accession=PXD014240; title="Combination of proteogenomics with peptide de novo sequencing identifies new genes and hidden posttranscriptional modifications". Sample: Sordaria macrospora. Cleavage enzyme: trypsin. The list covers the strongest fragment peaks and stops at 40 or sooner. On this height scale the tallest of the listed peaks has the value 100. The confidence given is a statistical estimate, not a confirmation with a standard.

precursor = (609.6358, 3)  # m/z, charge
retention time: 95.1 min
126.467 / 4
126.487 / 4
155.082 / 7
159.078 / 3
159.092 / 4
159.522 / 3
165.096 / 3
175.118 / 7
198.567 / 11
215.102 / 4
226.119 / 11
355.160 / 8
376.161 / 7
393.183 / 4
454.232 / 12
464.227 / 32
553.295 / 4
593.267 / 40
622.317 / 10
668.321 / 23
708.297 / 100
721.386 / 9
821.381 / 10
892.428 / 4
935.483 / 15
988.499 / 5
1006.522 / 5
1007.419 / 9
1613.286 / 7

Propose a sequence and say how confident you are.
GPLPQEVVDALDEAW(+31.99)R, 90%

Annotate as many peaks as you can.
- 175.12: y1
- 393.18: y2
- 464.23: y3
- 593.27: y4
- 708.30: y5
- 821.38: y6
- 892.43: y7
- 155.08: b2
- 622.32: b6
- 721.39: b7
- 935.48: b9
- 1006.52: b10
- 376.16: y2-17
- 988.50: b10-18
- 215.10: int VD
- 226.12: int PQ
- 355.16: int PQE
- 454.23: int PQEV
- 553.30: int PQEVV
- 668.32: int PQEVVD
- 159.09: Imm-W

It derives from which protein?
NADP-dependent oxidoreductase domain-containing protein (SMACR_09251, A0A8S8ZJJ8), residues 344 to 359.

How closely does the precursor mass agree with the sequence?
The m/z should be 609.6355 in theory, so the error is +0.5 ppm.

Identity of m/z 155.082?
What appears at m/z 155.082 is b2, namely the first 2 residues (GP), charge 1+.